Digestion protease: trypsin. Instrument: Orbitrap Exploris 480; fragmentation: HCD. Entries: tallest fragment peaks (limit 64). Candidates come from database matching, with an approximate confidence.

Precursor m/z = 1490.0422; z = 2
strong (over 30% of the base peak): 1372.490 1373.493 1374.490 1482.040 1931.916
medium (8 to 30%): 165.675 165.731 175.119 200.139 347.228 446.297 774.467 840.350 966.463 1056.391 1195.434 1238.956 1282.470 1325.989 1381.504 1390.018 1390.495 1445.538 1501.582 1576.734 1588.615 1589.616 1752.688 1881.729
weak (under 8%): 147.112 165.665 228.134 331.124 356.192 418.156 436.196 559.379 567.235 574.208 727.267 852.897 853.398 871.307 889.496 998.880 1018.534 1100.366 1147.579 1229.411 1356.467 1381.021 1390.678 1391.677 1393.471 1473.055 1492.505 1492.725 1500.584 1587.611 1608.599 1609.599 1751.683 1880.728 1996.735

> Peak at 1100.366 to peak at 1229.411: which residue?
The two peaks differ by 129.045; this matches glutamate (E), residue mass 129.043.

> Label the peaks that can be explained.
m/z 175.119: y1
m/z 436.196: y3
m/z 567.235: y4
m/z 727.267: y5
m/z 840.350: y6
m/z 1372.490: y10
m/z 1500.584: y11
m/z 1587.611: y12
m/z 331.124: b3
m/z 418.156: b4
m/z 1100.366: b10
m/z 1229.411: b11
m/z 574.208: b6-H2O
m/z 1373.493: y10 13C
m/z 1374.490: y10 13C2
m/z 1588.615: y12 13C
m/z 1589.616: y12 13C2

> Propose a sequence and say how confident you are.
#1 SDQSSSYDDDEYSKPC[+57.0215]C[+57.0215]DLC[+57.0215]MC[+57.0215]TR | 0.99

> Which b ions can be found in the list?
b3, b4, b10 and b11.